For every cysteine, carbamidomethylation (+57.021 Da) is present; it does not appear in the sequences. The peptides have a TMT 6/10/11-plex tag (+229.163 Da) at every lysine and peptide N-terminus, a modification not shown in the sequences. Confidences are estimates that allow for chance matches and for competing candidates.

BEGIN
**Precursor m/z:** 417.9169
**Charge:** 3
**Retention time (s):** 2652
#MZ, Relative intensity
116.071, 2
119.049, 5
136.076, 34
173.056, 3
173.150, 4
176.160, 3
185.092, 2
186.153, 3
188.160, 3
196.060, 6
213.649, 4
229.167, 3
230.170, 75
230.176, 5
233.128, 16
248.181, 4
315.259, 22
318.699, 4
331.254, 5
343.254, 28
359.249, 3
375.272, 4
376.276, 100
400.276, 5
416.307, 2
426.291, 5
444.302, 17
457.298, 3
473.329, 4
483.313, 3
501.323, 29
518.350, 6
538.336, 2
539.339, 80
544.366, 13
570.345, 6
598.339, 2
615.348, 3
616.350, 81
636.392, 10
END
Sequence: ITGDPYK [very strong, 99%]
Mods: only the fixed ones; Molecular formula: C52[13C]8H96N10[15N]2O16; Theoretical neutral mass: 1250.7276 Da; Precursor error: +1.0 ppm; Cleavages seen: 6 of 6; Taxon: Homo sapiens; Precursor neutral mass: 1250.729 Da
Fragment ions:
136.08 Imm-Y
173.06 internal GD
230.17 intact tag
315.26 a1+
318.70 y3++
343.25 b1+
359.25 y1-NH3+
376.28 y1+
416.31 a2+
426.29 b2-H2O+
444.30 b2+
473.33 a3+
483.31 b3-H2O+
501.32 b3+
539.34 y2+
598.34 b4-H2O+
616.35 b4+
636.39 y3+

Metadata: This one is from Homo sapiens. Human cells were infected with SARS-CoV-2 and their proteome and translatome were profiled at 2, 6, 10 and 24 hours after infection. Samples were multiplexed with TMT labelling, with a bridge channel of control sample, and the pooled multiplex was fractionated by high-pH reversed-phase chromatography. Sample details: run type: fraction series; material: cells; fraction: 4. Enzyme used for proteolysis: trypsin. Note that the data were acquired on Q Exactive HF with HCD fragmentation.